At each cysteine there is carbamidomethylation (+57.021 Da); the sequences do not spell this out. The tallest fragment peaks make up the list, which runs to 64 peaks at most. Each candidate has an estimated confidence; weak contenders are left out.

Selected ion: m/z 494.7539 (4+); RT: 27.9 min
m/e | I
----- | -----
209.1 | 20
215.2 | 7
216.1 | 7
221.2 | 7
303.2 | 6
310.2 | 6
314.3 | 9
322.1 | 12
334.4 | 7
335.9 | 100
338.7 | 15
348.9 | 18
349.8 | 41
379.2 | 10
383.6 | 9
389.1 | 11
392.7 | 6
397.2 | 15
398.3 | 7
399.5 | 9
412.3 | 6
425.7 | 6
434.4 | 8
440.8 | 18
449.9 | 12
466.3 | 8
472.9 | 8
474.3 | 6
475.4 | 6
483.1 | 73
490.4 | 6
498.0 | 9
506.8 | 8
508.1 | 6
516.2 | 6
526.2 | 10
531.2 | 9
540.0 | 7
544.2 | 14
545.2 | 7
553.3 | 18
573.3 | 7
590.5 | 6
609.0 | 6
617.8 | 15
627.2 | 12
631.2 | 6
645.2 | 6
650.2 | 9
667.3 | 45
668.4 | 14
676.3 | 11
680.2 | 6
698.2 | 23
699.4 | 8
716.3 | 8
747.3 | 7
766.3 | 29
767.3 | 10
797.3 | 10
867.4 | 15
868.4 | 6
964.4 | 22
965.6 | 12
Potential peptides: not identified
Observed mass: 1974.986 Da

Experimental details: Organism(s): Bacillus subtilis subsp. subtilis NCIB 3610 = ATCC 6051 = DSM 10. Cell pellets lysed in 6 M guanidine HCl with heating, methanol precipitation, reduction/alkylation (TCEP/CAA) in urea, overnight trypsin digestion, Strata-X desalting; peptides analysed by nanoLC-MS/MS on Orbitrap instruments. Experimental condition: strain: NCIB 3610; material: pellicle biofilm cells; time: 32 h. The digesting enzyme was trypsin. The technique used to fragment the peptides was HCD. Low-resolution MS/MS; allow 0.5 m/z on fragment masses.